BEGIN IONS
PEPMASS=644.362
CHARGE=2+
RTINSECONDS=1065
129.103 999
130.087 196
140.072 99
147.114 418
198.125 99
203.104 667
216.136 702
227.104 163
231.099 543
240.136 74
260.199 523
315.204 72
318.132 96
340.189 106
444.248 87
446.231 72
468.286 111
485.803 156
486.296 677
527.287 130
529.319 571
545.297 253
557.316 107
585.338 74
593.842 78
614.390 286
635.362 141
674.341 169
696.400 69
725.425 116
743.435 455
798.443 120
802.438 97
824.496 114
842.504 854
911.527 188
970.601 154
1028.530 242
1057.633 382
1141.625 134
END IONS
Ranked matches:
1. TESKVEKPEIK (secure, 99%)
Modifications: none; Calculated mass: 1286.7082 Da; Intensity explained: 93%; Backbone bonds with an ion: 9 of 10; Protein: Uncharacterized protein LOC113496134 (LOC113496134, A0A7E5VRY9)
Annotated peaks:
- 147.114: y1
- 260.199: y2
- 486.296: y4
- 614.390: y5
- 743.435: y6
- 842.504: y7
- 970.601: y8
- 485.803: y8^2+
- 1057.633: y9
- 529.319: y9^2+
- 593.842: y10^2+
- 231.099: b2
- 318.132: b3
- 446.231: b4
- 545.297: b5
- 674.341: b6
- 802.438: b7
- 1028.530: b9
- 1141.625: b10
- 129.103: y1-18
- 130.087: y1-17
- 468.286: y4-18
- 725.425: y6-18
- 824.496: y7-18
- 527.287: b5-18
- 203.104: a2
- 635.362: parent-18^2+
- 198.125: int(SK-18)
- 216.136: int(SK)
- 227.104: int(PE)
- 315.204: int(SKV)
- 340.189: int(PEI)
- 444.248: int(ESKV)

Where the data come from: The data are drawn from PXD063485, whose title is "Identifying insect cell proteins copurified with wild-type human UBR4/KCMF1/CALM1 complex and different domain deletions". The sample was taken from Trichoplusia ni. Sample conditions: strain: High Five cells; material: purified recombinant human UBR4/KCMF1/CALM1 complex with copurified insect proteins; extract: HisTrap affinity and size-exclusion purification. Protease: trypsin. The measurements used Orbitrap Exploris 480 as the mass spectrometer and HCD for fragmentation.